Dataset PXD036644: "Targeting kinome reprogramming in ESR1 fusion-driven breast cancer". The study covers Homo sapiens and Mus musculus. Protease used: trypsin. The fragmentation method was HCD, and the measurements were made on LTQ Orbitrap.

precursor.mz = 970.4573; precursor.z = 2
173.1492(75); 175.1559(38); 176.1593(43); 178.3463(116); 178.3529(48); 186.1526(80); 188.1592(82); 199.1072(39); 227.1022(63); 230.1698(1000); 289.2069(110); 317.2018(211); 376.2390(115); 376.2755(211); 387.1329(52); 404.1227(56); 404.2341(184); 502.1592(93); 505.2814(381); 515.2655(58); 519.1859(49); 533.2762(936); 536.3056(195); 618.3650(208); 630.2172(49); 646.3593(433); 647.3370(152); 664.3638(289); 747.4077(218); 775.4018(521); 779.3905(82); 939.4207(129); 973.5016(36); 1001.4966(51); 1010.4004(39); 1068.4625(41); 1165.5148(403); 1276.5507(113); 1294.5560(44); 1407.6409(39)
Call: [TMT6plex]-SSELEPEC[Carbamidomethyl]DQC[Carbamidomethyl]K[TMT6plex]
Probability: 0.99
Modifications: a TMT 6/10/11-plex tag on the N-terminus, carbamidomethylation on C8, carbamidomethylation on C11 and a TMT 6/10/11-plex tag on K12
Bonds covered: 11 of 11
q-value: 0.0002
Taxon: Homo sapiens
Order not shown by the fragments: none
What each peak is: int EP-CO = 199.11; int EP = 227.10; intact tag = 230.17; a1 = 289.21; b1 = 317.20; a2 = 376.24; y1 = 376.28; int PEC[Carbamidomethyl] = 387.13; int C[Carbamidomethyl]DQ = 404.12; b2 = 404.23; int PEC[Carbamidomethyl]D = 502.16; a3 = 505.28; b3-H2O = 515.27; b3 = 533.28; y2 = 536.31; a4 = 618.37; int PEC[Carbamidomethyl]DQ = 630.22; b4 = 646.36; y3-NH3 = 647.34; y3 = 664.36; a5 = 747.41; b5 = 775.40; y4 = 779.39; y5 = 939.42; a7 = 973.50; b7 = 1001.50; y6 = 1068.46; y7 = 1165.51; b9 = 1276.55; y8 = 1294.56; y9 = 1407.64